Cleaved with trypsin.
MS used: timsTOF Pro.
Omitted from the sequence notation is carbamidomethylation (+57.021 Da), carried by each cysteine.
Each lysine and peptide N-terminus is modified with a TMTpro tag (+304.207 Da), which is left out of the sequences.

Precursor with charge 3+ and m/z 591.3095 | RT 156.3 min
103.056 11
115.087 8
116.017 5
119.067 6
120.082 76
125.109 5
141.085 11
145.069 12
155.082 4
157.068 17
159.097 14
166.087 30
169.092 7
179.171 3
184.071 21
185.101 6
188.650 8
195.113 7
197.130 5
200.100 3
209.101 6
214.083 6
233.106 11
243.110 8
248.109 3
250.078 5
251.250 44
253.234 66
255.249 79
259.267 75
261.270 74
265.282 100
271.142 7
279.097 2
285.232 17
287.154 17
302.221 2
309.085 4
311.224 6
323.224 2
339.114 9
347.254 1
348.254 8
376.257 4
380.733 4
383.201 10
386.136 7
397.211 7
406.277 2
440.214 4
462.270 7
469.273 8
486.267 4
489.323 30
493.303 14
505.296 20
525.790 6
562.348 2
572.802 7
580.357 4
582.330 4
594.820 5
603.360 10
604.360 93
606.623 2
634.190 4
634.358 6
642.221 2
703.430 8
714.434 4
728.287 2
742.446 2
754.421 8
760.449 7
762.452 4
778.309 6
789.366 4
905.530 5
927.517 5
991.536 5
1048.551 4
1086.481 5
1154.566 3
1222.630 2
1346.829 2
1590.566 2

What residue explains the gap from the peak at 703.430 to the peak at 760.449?
The separation is 57.019, consistent with glycine (G) at residue mass 57.021.

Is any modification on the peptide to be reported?
No, nothing to report.

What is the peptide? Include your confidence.
1) ALDVGSGSGILTACF: 98%

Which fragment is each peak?
166.087,y1
376.257,b1
604.360,b3
703.430,b4
760.449,b5
991.536,b8
1048.551,b9
742.446,b5-H2O
348.254,a1
120.082,immonium F

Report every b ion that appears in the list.
b1, b3, b4, b5, b8 and b9.